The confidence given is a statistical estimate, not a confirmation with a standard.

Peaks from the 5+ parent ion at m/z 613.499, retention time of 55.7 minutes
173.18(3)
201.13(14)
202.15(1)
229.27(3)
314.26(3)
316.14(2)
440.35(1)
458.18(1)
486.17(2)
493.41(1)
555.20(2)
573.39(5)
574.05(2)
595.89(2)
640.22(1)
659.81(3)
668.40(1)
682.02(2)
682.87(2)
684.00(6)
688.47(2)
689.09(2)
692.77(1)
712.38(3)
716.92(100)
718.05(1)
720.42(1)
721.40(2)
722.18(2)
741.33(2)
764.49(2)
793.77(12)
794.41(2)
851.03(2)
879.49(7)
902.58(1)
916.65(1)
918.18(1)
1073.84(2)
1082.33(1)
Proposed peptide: TVLDSGISELMTHMWFVMHQPHAGNPK
Confidence in the match: 0.99
Molecular formula: C136H207N37O38S3
Bonds covered: 6 of 26
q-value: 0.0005
Observed mass: 3062.459 Da
Fragment annotation:
mz,ion
173.18,a2
201.13,b2
314.26,b3
486.17,y5
573.39,b6
721.40,y18(3+)
793.77,y20(3+)

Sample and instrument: Taxon: Rattus norvegicus. Experimental condition: strain: Brown Norway; material: retina. The proteins had been digested by trypsin. Instrument for these spectra: LTQ Orbitrap Velos. Fragments were measured at unit resolution, so match them within 0.5 m/z.